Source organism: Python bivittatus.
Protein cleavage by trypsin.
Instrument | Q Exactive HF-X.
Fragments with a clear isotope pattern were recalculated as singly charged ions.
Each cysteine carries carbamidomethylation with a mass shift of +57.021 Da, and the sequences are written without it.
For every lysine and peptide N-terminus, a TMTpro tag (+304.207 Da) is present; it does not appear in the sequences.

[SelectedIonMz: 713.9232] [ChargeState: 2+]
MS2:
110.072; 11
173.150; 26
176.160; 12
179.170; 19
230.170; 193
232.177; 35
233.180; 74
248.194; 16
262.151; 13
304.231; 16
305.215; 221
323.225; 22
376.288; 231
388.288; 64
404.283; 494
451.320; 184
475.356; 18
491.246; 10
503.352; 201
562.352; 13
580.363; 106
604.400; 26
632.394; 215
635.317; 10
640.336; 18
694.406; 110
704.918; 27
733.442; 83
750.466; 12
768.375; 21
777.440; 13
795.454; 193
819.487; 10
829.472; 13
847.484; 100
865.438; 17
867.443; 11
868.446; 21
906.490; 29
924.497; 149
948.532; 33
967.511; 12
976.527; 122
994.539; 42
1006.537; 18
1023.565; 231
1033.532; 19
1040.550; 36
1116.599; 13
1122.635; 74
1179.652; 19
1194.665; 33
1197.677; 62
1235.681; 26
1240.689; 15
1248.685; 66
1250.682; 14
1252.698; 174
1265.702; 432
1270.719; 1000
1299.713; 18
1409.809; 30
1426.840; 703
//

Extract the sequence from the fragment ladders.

The precursor appears at m/z 713.9232 with charge 2+; its neutral mass is 1425.832 Da.

Here is the y series, read from the C-terminus and starting from water plus a proton (19.018):
y1 451.320: +432.302 = K(+304.21)
y2 580.363: +129.043 = E
y3 694.406: +114.043 = N
y4 795.454: +101.048 = T
y5 924.497: +129.043 = E
y6 1023.565: +99.068 = V
Going from the last y ion to the whole peptide (MH+): 403.27 = V with the terminal +304.21

The b series is read from the N-terminus and starts from a proton (1.007):
b1 404.283: +403.276 = V with the terminal +304.21
b2 503.352: +99.069 = V
b3 632.394: +129.042 = E
b4 733.442: +101.048 = T
b5 847.484: +114.042 = N
b6 976.527: +129.043 = E
From the final b ion to the whole peptide (MH+ minus water): 432.30 = K(+304.21)

Peptide: VVETNEK | calculated mass: 1425.832 Da.

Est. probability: 0.99
Marked peaks:
451.32 y_1+
580.36 y_2+
694.41 y_3+
795.45 y_4+
924.50 y_5+
1023.57 y_6+
404.28 b_1+
503.35 b_2+
632.39 b_3+
733.44 b_4+
847.48 b_5+
976.53 b_6+
562.35 y_2-H2O+
777.44 y_4-H2O+
906.49 y_5-H2O+
1006.54 y_6-NH3+
829.47 b_5-H2O+
376.29 a_1+
475.36 a_2+
604.40 a_3+
819.49 a_5+
948.53 a_6+
704.92 precursor-H2O++
1426.84 precursor+
305.22 cleaved tag